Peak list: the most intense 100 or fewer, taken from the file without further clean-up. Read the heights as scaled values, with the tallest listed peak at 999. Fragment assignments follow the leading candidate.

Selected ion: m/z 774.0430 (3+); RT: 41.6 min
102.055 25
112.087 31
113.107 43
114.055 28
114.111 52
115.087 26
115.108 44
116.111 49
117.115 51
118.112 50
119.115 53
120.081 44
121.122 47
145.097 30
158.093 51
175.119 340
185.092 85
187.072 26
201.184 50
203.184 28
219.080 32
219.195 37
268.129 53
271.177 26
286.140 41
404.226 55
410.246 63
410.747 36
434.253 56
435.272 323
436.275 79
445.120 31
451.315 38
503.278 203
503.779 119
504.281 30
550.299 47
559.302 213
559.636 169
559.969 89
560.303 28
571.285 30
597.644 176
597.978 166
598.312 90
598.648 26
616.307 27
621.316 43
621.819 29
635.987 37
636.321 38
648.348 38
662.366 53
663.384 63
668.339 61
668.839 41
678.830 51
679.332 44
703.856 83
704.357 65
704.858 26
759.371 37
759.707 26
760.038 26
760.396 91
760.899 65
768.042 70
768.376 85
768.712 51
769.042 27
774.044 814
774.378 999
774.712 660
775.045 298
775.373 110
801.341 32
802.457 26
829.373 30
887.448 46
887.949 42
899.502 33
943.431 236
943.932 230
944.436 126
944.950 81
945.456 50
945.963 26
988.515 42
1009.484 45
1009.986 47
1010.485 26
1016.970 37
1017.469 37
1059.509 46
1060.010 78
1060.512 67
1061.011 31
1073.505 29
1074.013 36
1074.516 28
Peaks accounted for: 175.119 [y1+ +R]; 435.272 [y3+ +FL]; 550.299 [y4+ +D]; 663.384 [y5+ +L]; 410.246 [y6++ +R]; 503.278 [y8++ +GE]; 668.339 [y12++]; 703.856 [y13++ +A]; 760.396 [y14++ +L]; 185.092 [b2+ +(+42.01)-AA]; 286.140 [b3+ +T]; 801.341 [b7+]; 829.373 [b16++]; 943.431 [b18++ +LD]; 1016.970 [b19++ +F]; 1073.505 [b20++ +L]; 158.093 [y1-NH3+]; 271.177 [y2-NH3+]; 802.457 [y6-NH3+]; 988.515 [y8-NH3+]; 887.448 [y16-NH3++]; 1009.484 [y18-NH3++]; 1059.509 [y19-H2O++]; 1060.010 [y19-NH3++]; 268.129 [b3-H2O+]; 768.042 [p-H2O+++]; 774.044 [p+++]; 187.072 [internal GE]; 102.055 [imm E]; 112.087 [imm R-NH3]; 113.107 [reporter]; 114.111 [reporter]; 115.108 [reporter]; 116.111 [reporter]; 117.115 [reporter]; 118.112 [reporter]; 119.115 [reporter]; 121.122 [reporter]; 410.747 [y6++ isotope]; 436.275 [y3+ isotope]; 503.779 [y8++ isotope]; 504.281 [y8++ 2nd isotope]; 668.839 [y12++ isotope]; 704.357 [y13++ isotope]; 704.858 [y13++ 2nd isotope]; 760.899 [y14++ isotope]; 768.376 [p-H2O+++ isotope]; 768.712 [p-H2O+++ 2nd isotope]; 769.042 [p-H2O+++ 3rd isotope]; 774.378 [p+++ isotope]; 774.712 [p+++ 2nd isotope]; 775.045 [p+++ 3rd isotope]; 887.949 [y16-NH3++ isotope]; 943.932 [b18++ isotope]; 944.436 [b18++ 2nd isotope]; 944.950 [b18++ 3rd isotope]; 1009.986 [y18-NH3++ isotope]; 1010.485 [y18-NH3++ 2nd isotope]; 1017.469 [b19++ isotope]; 1060.512 [y19-NH3++ isotope]; 1061.011 [y19-NH3++ 2nd isotope]; 1074.013 [b20++ isotope]; 1074.516 [b20++ 2nd isotope]
Proposed peptide: (+42.01)-AATEDDRLAGSGEGERLDFLR
Confidence: secure, 99%
Mods: acetylation on the N-terminus; Calculated monoisotopic mass: 2319.1091 Da; Precursor error: -0.8 ppm; Cleavages seen: 12 of 20; Protein match: Geranylgeranyl transferase type-1 subunit beta (Pggt1b, P53610); Position in protein: 2-22; Precursor neutral mass: 2319.107 Da; Stretches of unproven order: A1-A2, E4-R7, G10-E13, G14-E15

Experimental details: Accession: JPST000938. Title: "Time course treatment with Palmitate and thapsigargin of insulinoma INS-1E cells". Derived from Rattus rattus. Sample conditions: material: INS-1E insulinoma cells; strain: INS-1E. Protein cleavage by trypsin. Tandem mass spectra were obtained on LTQ Orbitrap Velos by means of HCD fragmentation.